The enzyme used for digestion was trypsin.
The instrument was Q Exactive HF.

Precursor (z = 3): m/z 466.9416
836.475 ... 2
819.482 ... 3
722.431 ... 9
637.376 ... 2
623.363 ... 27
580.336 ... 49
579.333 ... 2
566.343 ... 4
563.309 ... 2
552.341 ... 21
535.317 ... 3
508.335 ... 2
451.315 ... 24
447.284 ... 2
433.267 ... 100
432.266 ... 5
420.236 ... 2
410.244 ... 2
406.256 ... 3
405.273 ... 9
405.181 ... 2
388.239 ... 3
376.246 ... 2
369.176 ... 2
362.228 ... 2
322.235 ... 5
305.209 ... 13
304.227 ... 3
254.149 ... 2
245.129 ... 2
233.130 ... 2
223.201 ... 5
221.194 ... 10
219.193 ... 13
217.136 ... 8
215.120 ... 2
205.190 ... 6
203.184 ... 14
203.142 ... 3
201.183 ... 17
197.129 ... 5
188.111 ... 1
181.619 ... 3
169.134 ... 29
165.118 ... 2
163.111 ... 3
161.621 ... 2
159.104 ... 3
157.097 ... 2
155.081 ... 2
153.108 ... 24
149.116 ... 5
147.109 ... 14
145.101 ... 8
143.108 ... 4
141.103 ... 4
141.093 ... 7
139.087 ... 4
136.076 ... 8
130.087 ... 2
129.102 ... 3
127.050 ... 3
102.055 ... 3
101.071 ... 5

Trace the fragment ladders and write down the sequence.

With m/z 466.9416 and charge 3+, the precursor has a neutral mass of 1397.803 Da.

y ladder, read from the C-terminal end, beginning with water plus a proton (19.018):
y1 451.315: +432.297 = K(+304.21)
y2 566.343: +115.028 = D
y3 623.363: +57.020 = G
y4 722.431: +99.068 = V
y5 819.482: +97.051 = P
The gap from the last y ion to the whole peptide (MH+) is 579.33, which corresponds to possibly F + Q, after taking off the terminal +304.21

b series, N-terminal residue first, counted from a proton (1.007):
b1 433.267: +432.260 = Q with the terminal +304.21
b2 580.336: +147.069 = F

Sequence matched: (itraq8)-QFPVGDK(itraq8) (theoretical mass 1397.813 Da).

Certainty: 99%
Peak labels: immonium Q at 101.07 | int. VG-CO at 129.10 | int. VG at 157.10 | int. PV-CO at 169.13 | int. PV at 197.13 | int. FP at 245.13 | int. PVG at 254.15 | cleaved tag at 305.21 | int. PVGD at 369.18 | a1 at 405.27 | y5++ at 410.24 | b1 at 433.27 | y1 at 451.32 | a2 at 552.34 | b2-NH3 at 563.31 | y2 at 566.34 | b2 at 580.34 | y3 at 623.36 | y4 at 722.43 | y5 at 819.48